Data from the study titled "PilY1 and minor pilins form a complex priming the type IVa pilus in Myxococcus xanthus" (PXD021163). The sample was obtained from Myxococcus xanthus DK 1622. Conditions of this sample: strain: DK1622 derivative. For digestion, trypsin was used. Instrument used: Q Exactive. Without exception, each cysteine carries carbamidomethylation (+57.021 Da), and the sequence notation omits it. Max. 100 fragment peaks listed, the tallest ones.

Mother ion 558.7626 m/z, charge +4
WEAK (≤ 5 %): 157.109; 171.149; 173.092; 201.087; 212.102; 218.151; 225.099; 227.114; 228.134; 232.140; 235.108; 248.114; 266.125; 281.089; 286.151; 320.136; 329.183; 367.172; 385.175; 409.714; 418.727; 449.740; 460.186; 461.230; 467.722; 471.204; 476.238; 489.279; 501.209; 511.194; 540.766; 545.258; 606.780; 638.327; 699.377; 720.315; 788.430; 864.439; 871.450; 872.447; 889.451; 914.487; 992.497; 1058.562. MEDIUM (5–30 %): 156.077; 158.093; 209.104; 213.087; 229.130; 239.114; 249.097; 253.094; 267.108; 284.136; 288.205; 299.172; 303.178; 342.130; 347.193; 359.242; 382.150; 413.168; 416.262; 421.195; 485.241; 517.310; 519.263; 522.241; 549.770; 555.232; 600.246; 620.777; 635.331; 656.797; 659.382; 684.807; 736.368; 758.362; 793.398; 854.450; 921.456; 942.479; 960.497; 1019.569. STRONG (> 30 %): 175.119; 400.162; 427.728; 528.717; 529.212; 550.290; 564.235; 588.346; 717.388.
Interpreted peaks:
156.077 → y1+
209.104 → b2+
227.114 → y2+
266.125 → y3-H2O+
284.136 → y3+
367.172 → internal THGA
421.195 → y4+
461.230 → y10++
471.204 → b9++
522.241 → y5+
528.717 → b10++
545.258 → b5+
555.232 → b11-H2O++
564.235 → b11++
620.777 → b12++
635.331 → y6+
684.807 → b14++
736.368 → y7+
793.398 → y8+
864.439 → y9+
921.456 → y10+
992.497 → y11+
Match: HAAHQHGSDDALAGAGTLTHGAH
Probability: 99%
Modified residues: none
Formula: C92H138N34O32
Monoisotopic mass: 2231.0216 Da
Share of listed intensity explained: 27%
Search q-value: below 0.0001
Precursor neutral mass: 2231.021 Da
Order not shown by the fragments: H1-A2, A3-Q5, H6-D9